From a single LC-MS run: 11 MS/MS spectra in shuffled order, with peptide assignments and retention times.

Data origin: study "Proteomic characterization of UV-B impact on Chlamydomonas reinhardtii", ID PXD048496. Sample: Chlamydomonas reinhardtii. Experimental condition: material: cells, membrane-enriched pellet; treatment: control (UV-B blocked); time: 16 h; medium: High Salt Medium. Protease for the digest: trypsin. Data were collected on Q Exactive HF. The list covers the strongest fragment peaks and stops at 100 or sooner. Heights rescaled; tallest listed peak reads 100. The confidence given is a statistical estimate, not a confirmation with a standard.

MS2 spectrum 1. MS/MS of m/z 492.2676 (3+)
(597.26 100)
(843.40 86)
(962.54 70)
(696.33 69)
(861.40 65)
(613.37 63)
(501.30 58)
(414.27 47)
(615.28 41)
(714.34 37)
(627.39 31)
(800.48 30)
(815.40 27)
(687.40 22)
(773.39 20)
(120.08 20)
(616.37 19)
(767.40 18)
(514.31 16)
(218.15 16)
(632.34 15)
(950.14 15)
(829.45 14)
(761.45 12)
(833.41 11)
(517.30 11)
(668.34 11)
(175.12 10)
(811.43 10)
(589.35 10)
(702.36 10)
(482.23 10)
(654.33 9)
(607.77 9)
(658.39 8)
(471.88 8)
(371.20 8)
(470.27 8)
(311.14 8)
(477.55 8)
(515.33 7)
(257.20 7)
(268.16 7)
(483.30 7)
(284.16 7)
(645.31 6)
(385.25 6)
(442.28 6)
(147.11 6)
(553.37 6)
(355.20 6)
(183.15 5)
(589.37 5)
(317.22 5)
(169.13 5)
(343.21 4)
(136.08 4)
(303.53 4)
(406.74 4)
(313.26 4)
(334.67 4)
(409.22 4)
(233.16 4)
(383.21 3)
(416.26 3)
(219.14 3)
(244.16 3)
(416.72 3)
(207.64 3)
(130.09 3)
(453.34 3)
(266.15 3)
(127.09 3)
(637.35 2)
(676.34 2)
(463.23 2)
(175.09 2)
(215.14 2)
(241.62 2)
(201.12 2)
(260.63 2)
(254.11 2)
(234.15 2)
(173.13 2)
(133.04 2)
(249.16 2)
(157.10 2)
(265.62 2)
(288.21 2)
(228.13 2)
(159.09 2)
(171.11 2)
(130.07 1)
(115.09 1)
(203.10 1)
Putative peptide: EDVRDVFISPVAK
P(correct): 99%
Assignments: immonium F at 120.08, y1-NH3 at 130.09, y1 at 147.11, internal VA at 171.11, y2-NH3 at 201.12, y4 2+ at 207.64, y2 at 218.15, b4-H2O 2+ at 241.62, internal SPV-H2O at 266.15, internal PVA at 268.16, internal SPV at 284.16, y3 at 317.22, internal SPVA at 355.20, internal DVR at 371.20, y4 at 414.27, internal VRDV at 470.27, b4-H2O at 482.23, y5-H2O at 483.30, y5 at 501.30, b5-H2O at 597.26, b5 at 615.28, b6-H2O at 696.33, b6 at 714.34, y7 at 761.45, b7-H2O at 843.40, b7 at 861.40
Elution time: 37.3 minutes

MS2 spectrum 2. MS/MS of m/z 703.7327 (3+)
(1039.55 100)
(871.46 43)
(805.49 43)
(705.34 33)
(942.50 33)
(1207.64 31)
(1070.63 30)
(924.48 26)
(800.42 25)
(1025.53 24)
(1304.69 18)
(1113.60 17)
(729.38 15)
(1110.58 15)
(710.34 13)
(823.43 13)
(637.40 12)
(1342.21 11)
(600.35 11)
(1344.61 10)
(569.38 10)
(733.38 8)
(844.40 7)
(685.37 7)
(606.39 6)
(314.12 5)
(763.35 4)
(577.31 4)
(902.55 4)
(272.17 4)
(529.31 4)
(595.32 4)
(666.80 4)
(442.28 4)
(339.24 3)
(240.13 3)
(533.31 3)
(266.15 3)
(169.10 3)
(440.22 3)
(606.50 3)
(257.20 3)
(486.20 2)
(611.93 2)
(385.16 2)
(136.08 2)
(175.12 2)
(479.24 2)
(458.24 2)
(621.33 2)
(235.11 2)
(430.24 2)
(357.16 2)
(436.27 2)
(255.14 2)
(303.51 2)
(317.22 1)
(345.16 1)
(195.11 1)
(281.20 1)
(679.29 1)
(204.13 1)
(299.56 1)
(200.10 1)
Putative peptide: GAAPLKVPAPPAPAAAEASGIPR
P(correct): 99%
Assignments: internal AP at 169.10, y1 at 175.12, internal PP at 195.11, b3 at 200.10, internal AAP at 240.13, y2-NH3 at 255.14, internal PAP at 266.15, y2 at 272.17, internal PLK at 339.24, y4 at 442.28, y5 at 529.31, y13-H2O 2+ at 595.32, y6 at 600.35, internal PLKVPA at 606.39, b7 at 637.40, y7 at 729.38, y8 at 800.42, b9 at 805.49, y9 at 871.46, b10 at 902.55, y10-H2O at 924.48, y10 at 942.50, y11 at 1039.55, b12 at 1070.63, y12 at 1110.58, y13 at 1207.64, y14 at 1304.69
Elution time: 38.9 minutes

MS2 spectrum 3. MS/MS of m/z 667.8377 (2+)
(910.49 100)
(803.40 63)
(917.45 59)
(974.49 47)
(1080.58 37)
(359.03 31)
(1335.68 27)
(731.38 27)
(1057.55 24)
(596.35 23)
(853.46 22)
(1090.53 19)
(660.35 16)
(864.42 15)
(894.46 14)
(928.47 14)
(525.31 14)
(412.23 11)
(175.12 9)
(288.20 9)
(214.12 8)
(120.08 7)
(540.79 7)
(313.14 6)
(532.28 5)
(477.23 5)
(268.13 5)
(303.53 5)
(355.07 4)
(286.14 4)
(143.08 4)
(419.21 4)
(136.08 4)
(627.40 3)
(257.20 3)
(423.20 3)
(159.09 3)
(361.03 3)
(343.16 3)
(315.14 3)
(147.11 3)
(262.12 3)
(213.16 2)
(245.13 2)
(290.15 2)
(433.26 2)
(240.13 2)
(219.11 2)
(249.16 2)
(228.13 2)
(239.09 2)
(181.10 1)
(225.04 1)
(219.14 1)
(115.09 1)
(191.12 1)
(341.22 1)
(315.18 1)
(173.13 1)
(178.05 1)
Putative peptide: AAAFGWAAIGPM[+15.9949]R
P(correct): 99%
Assignments: a2 at 115.09, immonium F at 120.08, b2 at 143.08, immonium W at 159.09, y1 at 175.12, b3 at 214.12, internal GWA at 315.14, y3 at 419.21, y5-CH4SO at 525.31, y6-CH4SO at 596.35, y6 at 660.35, y7 at 731.38, y9-CH4SO at 910.49, y8 at 917.45, y9 at 974.49
Elution time: 52.4 minutes

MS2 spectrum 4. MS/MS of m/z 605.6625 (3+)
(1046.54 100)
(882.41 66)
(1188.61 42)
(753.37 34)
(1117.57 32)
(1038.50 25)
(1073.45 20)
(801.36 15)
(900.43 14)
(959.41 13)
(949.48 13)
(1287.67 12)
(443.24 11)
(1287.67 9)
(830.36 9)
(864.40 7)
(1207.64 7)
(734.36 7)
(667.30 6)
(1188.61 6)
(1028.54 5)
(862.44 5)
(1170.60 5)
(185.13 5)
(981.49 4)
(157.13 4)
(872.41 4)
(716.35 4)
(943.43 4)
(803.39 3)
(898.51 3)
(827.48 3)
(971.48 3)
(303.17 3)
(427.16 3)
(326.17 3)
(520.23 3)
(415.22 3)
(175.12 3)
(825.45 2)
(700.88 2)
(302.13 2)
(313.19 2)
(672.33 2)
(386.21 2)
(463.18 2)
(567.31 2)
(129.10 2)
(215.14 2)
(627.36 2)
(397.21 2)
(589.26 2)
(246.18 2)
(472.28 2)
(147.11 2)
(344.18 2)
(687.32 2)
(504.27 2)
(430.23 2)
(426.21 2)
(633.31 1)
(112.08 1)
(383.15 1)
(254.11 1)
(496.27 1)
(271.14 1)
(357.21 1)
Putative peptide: LAETLVAAPSKTEEEVK
P(correct): 99%
Assignments: y1-H2O at 129.10, y1 at 147.11, a2 at 157.13, b2 at 185.13, internal TL at 215.14, y2 at 246.18, internal AET at 302.13, internal PSK at 313.19, internal ETL-H2O at 326.17, internal ETL at 344.18, y3-H2O at 357.21, b4-H2O at 397.21, b4 at 415.22, y4 at 504.27, y5 at 633.31, y13 2+ at 700.88, y6-H2O at 716.35, y6 at 734.36, y8 at 949.48, y9 at 1046.54, y10 at 1117.57, y11-H2O at 1170.60, y11 at 1188.61, y12 at 1287.67
Elution time: 18.7 minutes

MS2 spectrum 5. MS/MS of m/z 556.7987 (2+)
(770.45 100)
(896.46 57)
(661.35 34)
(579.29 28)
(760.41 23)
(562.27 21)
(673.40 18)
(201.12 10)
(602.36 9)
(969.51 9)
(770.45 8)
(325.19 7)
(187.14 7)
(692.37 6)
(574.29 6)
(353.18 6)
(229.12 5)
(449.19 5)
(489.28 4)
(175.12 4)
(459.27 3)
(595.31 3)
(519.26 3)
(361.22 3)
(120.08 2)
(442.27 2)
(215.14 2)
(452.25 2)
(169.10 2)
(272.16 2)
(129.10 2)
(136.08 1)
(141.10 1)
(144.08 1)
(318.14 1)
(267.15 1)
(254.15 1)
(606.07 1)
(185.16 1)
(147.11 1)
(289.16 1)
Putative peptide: [-17.0265]-QAGLVVLC[+57.0215]NR
P(correct): 99%
Assignments: y1 at 175.12, y2 at 289.16, a4 at 325.19, b4 at 353.18, y3 at 449.19, b5 at 452.25, y4 at 562.27, y5 at 661.35, y6 at 760.41
Another precursor seems to contribute: DILPALQVSR/2 at m/z 556.33, with b2 at 229.12, y3 at 361.22, y4 at 489.28, y5 at 602.36, y6 at 673.40, y7 at 770.45
Elution time: 46.8 minutes

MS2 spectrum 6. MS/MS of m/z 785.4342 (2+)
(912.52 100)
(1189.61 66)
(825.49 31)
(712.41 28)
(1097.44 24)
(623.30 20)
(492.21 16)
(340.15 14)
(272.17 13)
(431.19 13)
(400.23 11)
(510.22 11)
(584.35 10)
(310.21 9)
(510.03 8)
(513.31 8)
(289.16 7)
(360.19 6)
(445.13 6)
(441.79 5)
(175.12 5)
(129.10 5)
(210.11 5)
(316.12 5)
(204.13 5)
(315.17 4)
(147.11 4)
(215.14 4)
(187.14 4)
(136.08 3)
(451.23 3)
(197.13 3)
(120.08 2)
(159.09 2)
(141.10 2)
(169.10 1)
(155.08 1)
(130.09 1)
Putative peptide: QVESTLSLQALQPR
P(correct): 99%
Assignments: y1 at 175.12, internal TL-CO at 187.14, internal TL-H2O at 197.13, internal TL at 215.14, y2 at 272.17, b3-NH3 at 340.15, y3 at 400.23, y4 at 513.31, y5 at 584.35, y6 at 712.41, y7 at 825.49, y8 at 912.52
Elution time: 67.0 minutes

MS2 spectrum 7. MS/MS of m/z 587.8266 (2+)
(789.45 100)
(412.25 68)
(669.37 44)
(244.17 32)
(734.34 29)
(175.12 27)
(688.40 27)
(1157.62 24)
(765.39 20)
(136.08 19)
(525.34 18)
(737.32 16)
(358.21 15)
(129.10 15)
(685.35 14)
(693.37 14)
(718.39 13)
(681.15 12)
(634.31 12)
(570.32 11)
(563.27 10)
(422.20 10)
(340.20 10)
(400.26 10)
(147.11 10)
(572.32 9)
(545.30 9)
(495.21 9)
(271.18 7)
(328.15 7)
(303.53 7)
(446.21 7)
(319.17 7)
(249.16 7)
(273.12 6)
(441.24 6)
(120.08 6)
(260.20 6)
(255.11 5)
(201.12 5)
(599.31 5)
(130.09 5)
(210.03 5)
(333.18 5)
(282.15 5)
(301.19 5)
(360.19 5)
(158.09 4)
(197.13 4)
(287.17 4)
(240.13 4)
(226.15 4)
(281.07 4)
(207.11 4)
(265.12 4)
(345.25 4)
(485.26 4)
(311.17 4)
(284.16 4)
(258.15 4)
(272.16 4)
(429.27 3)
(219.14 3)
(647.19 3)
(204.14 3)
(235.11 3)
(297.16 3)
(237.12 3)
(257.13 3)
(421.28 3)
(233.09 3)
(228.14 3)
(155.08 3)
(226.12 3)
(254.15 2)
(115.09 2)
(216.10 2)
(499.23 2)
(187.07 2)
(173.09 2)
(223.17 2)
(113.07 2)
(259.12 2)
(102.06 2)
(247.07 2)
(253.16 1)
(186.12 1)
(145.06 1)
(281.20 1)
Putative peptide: AGSGLTYIPAPK
P(correct): 99%
Assignments: y1-H2O at 129.10, y1-NH3 at 130.09, immonium Y at 136.08, y1 at 147.11, b3 at 216.10, y2-H2O at 226.15, internal SGL-H2O at 240.13, y2 at 244.17, internal GLT-H2O at 254.15, b4-H2O at 255.11, internal SGL at 258.15, internal GLT at 272.16, b4 at 273.12, y4 at 412.25, y5 at 525.34, y6 at 688.40, y7 at 789.45
Elution time: 25.5 minutes

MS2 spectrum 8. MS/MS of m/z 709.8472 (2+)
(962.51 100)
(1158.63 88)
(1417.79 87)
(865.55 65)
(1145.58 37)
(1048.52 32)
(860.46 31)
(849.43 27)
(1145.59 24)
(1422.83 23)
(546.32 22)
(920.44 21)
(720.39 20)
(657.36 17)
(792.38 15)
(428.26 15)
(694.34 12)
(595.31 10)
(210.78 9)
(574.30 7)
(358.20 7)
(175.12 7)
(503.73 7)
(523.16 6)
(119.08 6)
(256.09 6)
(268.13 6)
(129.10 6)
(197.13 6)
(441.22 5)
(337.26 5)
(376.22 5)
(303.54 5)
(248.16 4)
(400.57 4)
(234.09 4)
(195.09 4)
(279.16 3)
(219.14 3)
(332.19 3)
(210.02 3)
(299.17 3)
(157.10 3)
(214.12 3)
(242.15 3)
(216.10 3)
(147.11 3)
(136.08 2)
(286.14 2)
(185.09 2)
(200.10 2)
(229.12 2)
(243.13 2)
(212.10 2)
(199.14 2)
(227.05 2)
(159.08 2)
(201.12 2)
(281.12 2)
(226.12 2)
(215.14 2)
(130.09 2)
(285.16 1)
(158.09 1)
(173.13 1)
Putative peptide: ASDPSTWQGIQTK
P(correct): 99%
Assignments: y1-H2O at 129.10, y1-NH3 at 130.09, y1 at 147.11, b2 at 159.08, y2 at 248.16, b3-H2O at 256.09, y3-H2O at 358.20, y3 at 376.22, y5 at 546.32, y6-NH3 at 657.36, y7 at 860.46, y10 at 1145.59
Elution time: 18.2 minutes

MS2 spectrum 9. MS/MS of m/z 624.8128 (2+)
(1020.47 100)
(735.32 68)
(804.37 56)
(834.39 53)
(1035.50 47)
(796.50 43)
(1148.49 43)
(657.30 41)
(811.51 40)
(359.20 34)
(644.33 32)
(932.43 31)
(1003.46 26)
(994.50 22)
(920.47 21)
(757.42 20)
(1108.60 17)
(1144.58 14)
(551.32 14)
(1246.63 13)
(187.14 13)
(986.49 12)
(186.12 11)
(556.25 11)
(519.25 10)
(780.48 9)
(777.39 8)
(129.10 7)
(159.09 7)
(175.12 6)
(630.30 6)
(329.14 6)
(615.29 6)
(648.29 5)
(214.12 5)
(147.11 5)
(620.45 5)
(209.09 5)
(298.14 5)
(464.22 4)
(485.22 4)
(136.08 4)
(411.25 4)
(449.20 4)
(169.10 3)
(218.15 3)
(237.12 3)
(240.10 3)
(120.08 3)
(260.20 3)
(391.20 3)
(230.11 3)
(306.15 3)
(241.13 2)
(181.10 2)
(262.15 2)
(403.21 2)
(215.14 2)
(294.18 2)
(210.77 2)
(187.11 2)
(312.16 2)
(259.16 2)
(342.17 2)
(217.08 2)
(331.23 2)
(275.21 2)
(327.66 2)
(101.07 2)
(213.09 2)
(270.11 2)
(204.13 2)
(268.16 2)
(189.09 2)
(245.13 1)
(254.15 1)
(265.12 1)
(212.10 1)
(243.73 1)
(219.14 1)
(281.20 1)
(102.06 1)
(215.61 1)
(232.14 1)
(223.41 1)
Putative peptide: NVDYIGLDPSR
P(correct): 99%
Assignments: immonium Y at 136.08, y1 at 175.12, a2 at 186.12, b2 at 214.12, y2 at 262.15, b3 at 329.14, y3-NH3 at 342.17, y3 at 359.20, y6 at 644.33, y7 at 757.42, y8 at 920.47, y9 at 1035.50
Elution time: 30.9 minutes

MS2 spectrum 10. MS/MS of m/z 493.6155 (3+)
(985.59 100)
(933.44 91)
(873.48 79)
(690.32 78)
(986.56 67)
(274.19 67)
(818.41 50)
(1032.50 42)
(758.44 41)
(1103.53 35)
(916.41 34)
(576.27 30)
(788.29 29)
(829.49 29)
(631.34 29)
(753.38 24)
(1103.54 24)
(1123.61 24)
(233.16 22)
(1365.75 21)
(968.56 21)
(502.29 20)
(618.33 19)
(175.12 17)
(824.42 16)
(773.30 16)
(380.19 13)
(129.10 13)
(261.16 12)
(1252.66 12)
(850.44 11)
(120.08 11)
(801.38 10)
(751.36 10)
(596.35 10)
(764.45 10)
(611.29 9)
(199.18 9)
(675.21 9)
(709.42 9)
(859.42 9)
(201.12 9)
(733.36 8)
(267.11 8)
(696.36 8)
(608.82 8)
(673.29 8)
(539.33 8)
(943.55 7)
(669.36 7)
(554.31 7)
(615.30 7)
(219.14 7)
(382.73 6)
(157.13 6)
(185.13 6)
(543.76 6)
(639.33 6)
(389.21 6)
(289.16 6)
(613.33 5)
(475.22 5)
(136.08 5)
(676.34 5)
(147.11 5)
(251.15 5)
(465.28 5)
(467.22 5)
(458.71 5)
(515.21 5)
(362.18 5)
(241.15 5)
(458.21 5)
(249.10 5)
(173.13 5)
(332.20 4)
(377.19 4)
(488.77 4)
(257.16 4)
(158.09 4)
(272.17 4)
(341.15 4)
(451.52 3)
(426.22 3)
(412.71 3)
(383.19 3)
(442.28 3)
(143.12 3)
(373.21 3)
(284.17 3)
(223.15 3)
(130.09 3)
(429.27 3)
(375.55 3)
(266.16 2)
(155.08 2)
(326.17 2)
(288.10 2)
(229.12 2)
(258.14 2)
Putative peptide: ILEHLNKEIDVR
P(correct): 99%
Assignments: y1-NH3 at 158.09, y1 at 175.12, a2 at 199.18, y2-NH3 at 257.16, y2 at 274.19, internal LEH-H2O at 362.18, internal LEH at 380.19, y3 at 389.21, y5-H2O at 613.33, y5 at 631.34, y7 at 873.48, y8 at 986.56, y9 at 1123.61, y10 at 1252.66, y11 at 1365.75
Elution time: 17.7 minutes

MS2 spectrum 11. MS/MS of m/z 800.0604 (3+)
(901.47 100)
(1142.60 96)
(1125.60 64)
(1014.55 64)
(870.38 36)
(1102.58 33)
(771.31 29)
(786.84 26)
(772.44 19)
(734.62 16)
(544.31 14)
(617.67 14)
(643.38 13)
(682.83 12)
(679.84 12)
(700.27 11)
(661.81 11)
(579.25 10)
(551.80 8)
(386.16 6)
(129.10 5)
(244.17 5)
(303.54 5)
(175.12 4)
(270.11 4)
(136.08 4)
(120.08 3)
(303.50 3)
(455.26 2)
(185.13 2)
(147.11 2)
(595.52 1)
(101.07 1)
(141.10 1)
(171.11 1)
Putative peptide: DAHAAM[+15.9949]SAVADTVQLEEVNALAR
P(correct): 99%
Assignments: immonium Q at 101.07, internal AV at 171.11, y1 at 175.12, internal AL at 185.13, b8 2+ at 386.16, y5 at 544.31, b12 2+ at 579.25, y6 at 643.38, b7 at 700.27, b8 at 771.31, y7 at 772.44, b9 at 870.38, y8 at 901.47, y9 at 1014.55, y10-NH3 at 1125.60, y10 at 1142.60
Elution time: 58.3 minutes